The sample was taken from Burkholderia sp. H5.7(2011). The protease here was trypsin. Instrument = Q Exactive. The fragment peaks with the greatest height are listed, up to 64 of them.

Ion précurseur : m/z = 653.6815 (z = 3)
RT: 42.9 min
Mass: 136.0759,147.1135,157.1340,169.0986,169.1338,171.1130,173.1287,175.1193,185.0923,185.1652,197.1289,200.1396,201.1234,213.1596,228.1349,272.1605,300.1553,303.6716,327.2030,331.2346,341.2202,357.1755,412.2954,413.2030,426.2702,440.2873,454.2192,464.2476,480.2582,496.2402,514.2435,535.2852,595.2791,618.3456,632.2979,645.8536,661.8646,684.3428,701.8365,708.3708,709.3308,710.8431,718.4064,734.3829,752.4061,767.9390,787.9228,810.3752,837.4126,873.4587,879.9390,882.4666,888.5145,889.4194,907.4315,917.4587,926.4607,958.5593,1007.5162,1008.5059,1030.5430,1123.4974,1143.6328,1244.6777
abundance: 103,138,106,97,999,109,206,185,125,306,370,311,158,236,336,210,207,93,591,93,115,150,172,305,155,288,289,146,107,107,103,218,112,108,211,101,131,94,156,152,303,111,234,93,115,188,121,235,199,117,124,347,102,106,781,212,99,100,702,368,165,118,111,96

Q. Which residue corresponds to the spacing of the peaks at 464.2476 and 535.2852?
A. The separation is 71.0376, consistent with alanine (A) at residue mass 71.0371.

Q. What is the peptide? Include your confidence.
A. VLNIVPSLDTPTC[+71.0371]ATSTR (very likely)

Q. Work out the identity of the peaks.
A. 175.1193 (y1), 464.2476 (y4), 535.2852 (y5), 709.3308 (y6), 810.3752 (y7), 907.4315 (y8), 454.2192 (y8^2), 1123.4974 (y10), 710.8431 (y13^2), 213.1596 (b2), 327.2030 (b3), 440.2873 (b4), 889.4194 (y8-18), 701.8365 (y13-18^2), 185.1652 (a2), 412.2954 (a4), 300.1553 (internal TPT), 341.2202 (internal LNI), 413.2030 (internal PSLD)

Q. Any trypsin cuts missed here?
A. Count: 0.

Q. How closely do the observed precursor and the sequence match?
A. The calculated m/z is 653.6787, so the error is +4.3 ppm.